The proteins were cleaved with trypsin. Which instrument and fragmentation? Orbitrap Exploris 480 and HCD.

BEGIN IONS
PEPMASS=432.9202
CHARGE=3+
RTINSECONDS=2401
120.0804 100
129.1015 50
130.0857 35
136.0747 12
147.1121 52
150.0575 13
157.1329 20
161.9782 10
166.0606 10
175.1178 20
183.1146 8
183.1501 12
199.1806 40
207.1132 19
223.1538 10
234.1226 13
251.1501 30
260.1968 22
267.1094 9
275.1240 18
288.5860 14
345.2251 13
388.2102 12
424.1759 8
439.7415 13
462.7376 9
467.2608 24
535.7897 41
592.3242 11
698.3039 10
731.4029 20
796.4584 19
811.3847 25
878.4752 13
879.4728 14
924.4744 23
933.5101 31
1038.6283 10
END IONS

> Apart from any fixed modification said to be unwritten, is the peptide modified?
None.

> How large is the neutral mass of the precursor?
A neutral mass of 1295.739 Da follows from (m/z − 1.00728) × 3.

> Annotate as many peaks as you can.
147.1121: y1+ +K; 260.1968: y2+ +L; 796.4584: y6+; 933.5101: y7+ +H; 467.2608: y7++; 535.7897: y8++ +H; 592.3242: y9++ +L; 251.1501: b4++; 924.4744: b7+ +EFF; 462.7376: b7++; 129.1015: y1-H2O+; 130.0857: y1-NH3+; 199.1806: a2+; 267.1094: internal HE; 275.1240: internal HH; 388.2102: internal LHH; 120.0804: imm. F

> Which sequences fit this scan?
ILHHEFFLLK
How sure: 99%

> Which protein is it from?
U5 small nuclear ribonucleoprotein 200 kDa helicase (snrp-200, Q9U2G0), residues 1226 to 1235.

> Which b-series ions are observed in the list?
b4 and b7.

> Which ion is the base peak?
Peak m/z 120.0804 -> imm. F: the immonium ion of phenylalanine.